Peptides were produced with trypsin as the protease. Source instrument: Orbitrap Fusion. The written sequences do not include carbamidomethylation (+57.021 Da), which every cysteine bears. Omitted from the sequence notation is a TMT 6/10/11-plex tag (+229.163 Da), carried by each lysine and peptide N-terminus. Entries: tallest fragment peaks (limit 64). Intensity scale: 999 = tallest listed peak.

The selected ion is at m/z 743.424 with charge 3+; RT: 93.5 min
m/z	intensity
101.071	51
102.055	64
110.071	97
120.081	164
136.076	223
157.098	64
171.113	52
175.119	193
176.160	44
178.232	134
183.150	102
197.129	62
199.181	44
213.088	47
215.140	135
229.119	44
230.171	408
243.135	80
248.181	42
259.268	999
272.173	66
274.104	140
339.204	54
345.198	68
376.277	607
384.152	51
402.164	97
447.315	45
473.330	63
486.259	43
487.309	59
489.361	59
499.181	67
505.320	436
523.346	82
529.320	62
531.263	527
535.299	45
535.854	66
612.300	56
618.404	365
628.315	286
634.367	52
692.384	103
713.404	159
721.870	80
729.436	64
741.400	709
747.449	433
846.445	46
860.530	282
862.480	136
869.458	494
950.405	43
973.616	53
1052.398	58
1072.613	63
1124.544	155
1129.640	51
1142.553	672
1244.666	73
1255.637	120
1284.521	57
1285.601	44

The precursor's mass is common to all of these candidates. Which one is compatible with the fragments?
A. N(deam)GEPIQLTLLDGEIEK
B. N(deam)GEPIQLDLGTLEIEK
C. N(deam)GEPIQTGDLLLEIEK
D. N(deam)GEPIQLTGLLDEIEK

Choose C, N(deam)GEPIQTGDLLLEIEK. b and y ions that find a matching peak: 9 for A, 10 for B, 14 for C and 10 for D.

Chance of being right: 0.99
Annotated peaks:
101.071 → Imm-Q
102.055 → Imm-E
215.140 → internal-LE-CO
229.119 → internal-DL
230.171 → whole tag
243.135 → internal-LE
274.104 → internal-TGD
339.204 → internal-PIQ
345.198 → b1+
376.277 → y1+
402.164 → internal-QTGD
487.309 → y6++
505.320 → y2+
531.263 → b3+
612.300 → internal-PIQTGD
618.404 → y3+
628.315 → b4+
713.404 → a5+
729.436 → y4-H2O+
741.400 → b5+
747.449 → y4+
860.530 → y5+
869.458 → b6+
973.616 → y6+
1124.544 → b9-H2O+
1142.553 → b9+
1255.637 → b10+